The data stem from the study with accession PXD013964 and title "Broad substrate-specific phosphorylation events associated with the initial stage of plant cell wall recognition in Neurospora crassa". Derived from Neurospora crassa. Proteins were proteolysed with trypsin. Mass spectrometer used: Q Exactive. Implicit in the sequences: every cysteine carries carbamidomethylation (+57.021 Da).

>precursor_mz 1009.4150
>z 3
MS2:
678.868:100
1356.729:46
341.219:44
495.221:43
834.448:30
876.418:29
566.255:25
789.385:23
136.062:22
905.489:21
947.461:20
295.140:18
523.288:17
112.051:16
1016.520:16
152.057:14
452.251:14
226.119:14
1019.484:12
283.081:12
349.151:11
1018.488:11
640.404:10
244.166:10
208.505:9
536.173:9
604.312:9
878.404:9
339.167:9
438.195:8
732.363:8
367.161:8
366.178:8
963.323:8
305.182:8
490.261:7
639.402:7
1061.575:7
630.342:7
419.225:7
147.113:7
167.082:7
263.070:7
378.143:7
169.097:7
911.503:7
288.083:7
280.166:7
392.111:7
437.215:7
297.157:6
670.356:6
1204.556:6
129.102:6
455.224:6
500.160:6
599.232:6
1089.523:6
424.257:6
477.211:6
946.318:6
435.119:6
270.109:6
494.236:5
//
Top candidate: GDDM[Oxidation]EVDNAPLS[Phospho]PQQEDAAASGGANANSAK
Estimated probability: 0.99
Also possible: -
Molecular formula: C116H185N36O55PS
Error: -0.4 ppm
Matched intensity: 24%
Protein match: Y14 protein (NCU03226, Q7SGU3)
Position in protein: 2-31
Neutral mass: 3025.223 Da
Order taken from the database: G1-D3, E5-E16, G23-N25, S28-A29
Assigned peaks:
- 129.102: y1-H2O+
- 147.113: y1+
- 288.083: b3+
- 305.182: y3+
- 378.143: int. PLS[Phospho]
- 392.111: int. DM[Oxidation]E
- 419.225: y4+
- 435.119: b4+
- 490.261: y5+
- 500.160: b5-CH4SO+
- 599.232: b6-CH4SO+
- 732.363: y8+
- 789.385: y9+
- 876.418: y10+
- 878.404: y19-H3PO4++
- 946.318: b9-NH3+
- 947.461: y11+
- 1018.488: y12+
- 1019.484: y12+ iso1
- 1089.523: y13+
- 1204.556: y14+